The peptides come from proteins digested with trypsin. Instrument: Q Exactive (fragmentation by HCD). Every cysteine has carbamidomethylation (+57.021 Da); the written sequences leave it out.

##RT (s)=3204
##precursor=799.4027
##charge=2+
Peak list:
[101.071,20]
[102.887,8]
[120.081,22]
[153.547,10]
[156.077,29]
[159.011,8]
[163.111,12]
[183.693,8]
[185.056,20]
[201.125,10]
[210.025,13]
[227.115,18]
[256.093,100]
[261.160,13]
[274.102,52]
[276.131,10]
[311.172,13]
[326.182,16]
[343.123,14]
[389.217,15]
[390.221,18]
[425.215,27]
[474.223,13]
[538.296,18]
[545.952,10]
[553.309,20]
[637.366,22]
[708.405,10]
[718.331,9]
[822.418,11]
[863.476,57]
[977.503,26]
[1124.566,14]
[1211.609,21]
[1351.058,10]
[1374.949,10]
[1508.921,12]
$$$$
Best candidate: DSALSFNPNVNIVAH - high, 99%
Calculated mass: 1596.7896 Da
Mass error: +0.8 ppm
Share of listed intensity explained: 69%
Bonds covered: 9 of 14
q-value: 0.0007
Observed mass: 1596.791 Da
Specificity: one end was not made by the enzyme
What each peak is: 156.077 = y1; 227.115 = y2; 326.182 = y3; 553.309 = y5; 863.476 = y8; 977.503 = y9; 1124.566 = y10; 1211.609 = y11; 274.102 = b3; 474.223 = b5; 185.056 = b2-H2O; 256.093 = b3-H2O; 201.125 = int. LS; 311.172 = int. PNV; 425.215 = int. NPNV; 538.296 = int. PNVNI; 637.366 = int. PNVNIV; 120.081 = F immonium